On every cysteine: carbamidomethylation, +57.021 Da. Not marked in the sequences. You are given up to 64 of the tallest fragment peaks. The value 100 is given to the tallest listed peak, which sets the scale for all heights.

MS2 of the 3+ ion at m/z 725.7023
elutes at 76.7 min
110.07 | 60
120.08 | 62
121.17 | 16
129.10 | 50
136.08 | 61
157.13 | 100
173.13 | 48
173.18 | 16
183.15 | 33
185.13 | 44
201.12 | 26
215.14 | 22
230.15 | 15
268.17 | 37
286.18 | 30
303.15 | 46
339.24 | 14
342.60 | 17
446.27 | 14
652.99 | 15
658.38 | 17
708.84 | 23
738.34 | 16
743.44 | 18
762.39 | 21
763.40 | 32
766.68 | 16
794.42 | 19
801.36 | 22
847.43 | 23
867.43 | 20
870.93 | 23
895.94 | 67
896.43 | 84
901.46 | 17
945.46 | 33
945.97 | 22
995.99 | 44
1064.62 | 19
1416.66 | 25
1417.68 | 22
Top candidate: ALTVGGFIEEEKEDLLQHF
P(correct): 0.90
Elemental formula: C99H151N23O32 | Theoretical neutral mass: 2174.0895 Da | Precursor error: -2.1 ppm | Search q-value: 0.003 | From protein: RNA-binding protein 27 (RBM27, Q9P2N5) | Location: 977-995 | Organism: Homo sapiens
Fragment ions: 110.07 is imm H, 120.08 is imm F, 157.13 is a2, 173.13 is int TV-CO, 185.13 is b2, 201.12 is int TV, 215.14 is int LT, 268.17 is b3-H2O, 286.18 is b3, 303.15 is y2, 708.84 is y11(2+), 867.43 is y14(2+), 895.94 is y15(2+), 901.46 is y7, 945.46 is y16(2+), 995.99 is y17(2+), 1416.66 is y11

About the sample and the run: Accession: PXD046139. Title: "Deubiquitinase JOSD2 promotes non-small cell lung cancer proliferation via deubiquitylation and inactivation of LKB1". The sample was prepared from Homo sapiens. Conditions of this sample: material: cell lysate affinity pull-down. Proteins were proteolysed with trypsin. Instrument: Q Exactive Plus (fragmentation by HCD).